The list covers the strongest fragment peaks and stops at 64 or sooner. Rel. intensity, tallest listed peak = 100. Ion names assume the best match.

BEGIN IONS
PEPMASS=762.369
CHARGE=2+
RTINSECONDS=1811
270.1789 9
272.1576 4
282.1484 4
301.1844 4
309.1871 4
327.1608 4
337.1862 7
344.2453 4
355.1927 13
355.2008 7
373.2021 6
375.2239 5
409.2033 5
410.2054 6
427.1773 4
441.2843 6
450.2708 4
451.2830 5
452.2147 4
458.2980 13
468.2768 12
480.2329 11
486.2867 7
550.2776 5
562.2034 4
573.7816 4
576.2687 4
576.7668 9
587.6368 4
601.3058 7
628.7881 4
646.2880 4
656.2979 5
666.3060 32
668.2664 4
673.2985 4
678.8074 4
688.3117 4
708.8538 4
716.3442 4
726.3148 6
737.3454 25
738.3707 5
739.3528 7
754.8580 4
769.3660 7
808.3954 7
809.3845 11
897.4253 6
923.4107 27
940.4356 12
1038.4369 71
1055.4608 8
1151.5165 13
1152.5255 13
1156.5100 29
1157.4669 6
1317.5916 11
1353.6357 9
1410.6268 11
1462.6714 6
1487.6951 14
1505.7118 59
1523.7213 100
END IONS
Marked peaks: y3 (409.2033), y6 (666.3060), y7 (737.3454), y8 (808.3954), y9 (923.4107), y10 (1038.4369), y11 (1151.5165), y11++ (576.2687), y13 (1353.6357), y14 (1410.6268), b3 (272.1576), b4 (373.2021), b5 (486.2867), b7 (716.3442), b4-H2O (355.2008), b5-H2O (468.2768), b8-H2O (769.3660), b10-H2O (897.4253), a5 (458.2980), parent (1523.7213), y11 isotope (1152.5255)
Likeliest peptide: LGTTIDDAAGEAFDK (0.99)
Monoisotopic mass: 1522.7151 Da | Matched intensity: 53% | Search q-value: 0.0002 | From protein: tRNA N6-adenosine threonylcarbamoyltransferase (tsaD, Q9ABZ9) | Species: Caulobacter vibrioides | Neutral mass: 1522.723 Da | Order not fixed by the main ion series: G10-A12, F13-K15

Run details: Species of origin: Caulobacter vibrioides NA1000. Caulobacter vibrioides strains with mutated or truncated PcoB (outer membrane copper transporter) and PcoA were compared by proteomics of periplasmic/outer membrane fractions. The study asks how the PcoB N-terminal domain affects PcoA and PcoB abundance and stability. Recorded for this sample: strain: NA1000; medium: PYE. Proteins were subjected to digestion with trypsin. Note that the instrument was timsTOF Pro.